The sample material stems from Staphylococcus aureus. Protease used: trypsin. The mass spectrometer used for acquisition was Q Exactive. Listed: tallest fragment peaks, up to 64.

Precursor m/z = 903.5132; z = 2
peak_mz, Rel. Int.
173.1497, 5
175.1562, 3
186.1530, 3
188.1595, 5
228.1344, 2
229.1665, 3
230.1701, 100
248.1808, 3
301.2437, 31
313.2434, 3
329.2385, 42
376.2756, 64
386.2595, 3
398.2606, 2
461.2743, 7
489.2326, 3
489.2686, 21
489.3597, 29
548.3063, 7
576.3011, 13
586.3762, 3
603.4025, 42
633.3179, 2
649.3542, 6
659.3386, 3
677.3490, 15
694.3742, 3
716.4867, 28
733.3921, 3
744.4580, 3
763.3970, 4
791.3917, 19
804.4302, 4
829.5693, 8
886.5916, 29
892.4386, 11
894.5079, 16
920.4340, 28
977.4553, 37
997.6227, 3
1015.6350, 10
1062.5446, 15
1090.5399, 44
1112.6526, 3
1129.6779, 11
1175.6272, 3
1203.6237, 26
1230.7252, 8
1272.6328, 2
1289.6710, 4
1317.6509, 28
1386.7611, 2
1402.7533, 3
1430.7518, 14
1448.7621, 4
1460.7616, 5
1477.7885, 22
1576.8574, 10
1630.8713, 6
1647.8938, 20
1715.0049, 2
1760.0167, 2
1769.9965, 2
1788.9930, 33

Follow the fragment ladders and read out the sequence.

With m/z 903.5132 and charge 2+, the precursor has a neutral mass of 1805.012 Da.

Start at 19.018 (water plus a proton) and follow the y series from the C-terminus:
y1 376.2756: +357.2578 = K(+229.16)
y2 489.3597: +113.0841 = L/I
y3 603.4025: +114.0428 = N
y4 716.4867: +113.0842 = L/I
y5 829.5693: +113.0826 = L/I
y6 886.5916: +57.0223 = G
y7 1015.6350: +129.0434 = E
y8 1129.6779: +114.0429 = N
y9 1230.7252: +101.0473 = T
y11 1477.7885: +247.0633 = perhaps C(+57.02) + S (order unknown)
From the end of the y ladder to the whole peptide (MH+): 328.23 = V with the terminal +229.16

b series, N-terminal end first, starting from the mass of a proton (1.007):
b1 329.2385: +328.2312 = V with the terminal +229.16
b2 489.2686: +160.0301 = C(+57.02)
b3 576.3011: +87.0325 = S
b4 677.3490: +101.0479 = T
b5 791.3917: +114.0427 = N
b6 920.4340: +129.0423 = E
b7 977.4553: +57.0213 = G
b8 1090.5399: +113.0846 = L/I
b9 1203.6237: +113.0838 = L/I
b11 1430.7518: +227.1281 = perhaps A + R, or L/I + N, or Q + V (order unknown)
Last b ion to whole peptide (MH+, less water): 357.26 = K(+229.16)

The peptide assignment is (tmt)-VC(cam)STNEGLLNIK(tmt), for which the calculated mass is 1805.012 Da. Note that the steps do not separate L from I.

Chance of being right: 99%
Labelled peaks: 228.13: internal LN, 230.17: cleaved tag, 301.24: a1, 329.24: b1, 376.28: y1, 461.27: a2, 489.27: b2, 489.36: y2, 548.31: a3, 576.30: b3, 586.38: y3-NH3, 603.40: y3, 649.35: a4, 659.34: b4-H2O, 677.35: b4, 716.49: y4, 763.40: a5, 791.39: b5, 829.57: y5, 886.59: y6, 892.44: a6, 894.51: prec-H2O²⁺, 920.43: b6, 977.46: b7, 997.62: y7-H2O, 1015.64: y7, 1062.54: a8, 1090.54: b8, 1112.65: y8-NH3, 1129.68: y8, 1175.63: a9, 1203.62: b9, 1230.73: y9, 1402.75: a11, 1430.75: b11, 1460.76: y11-NH3, 1477.79: y11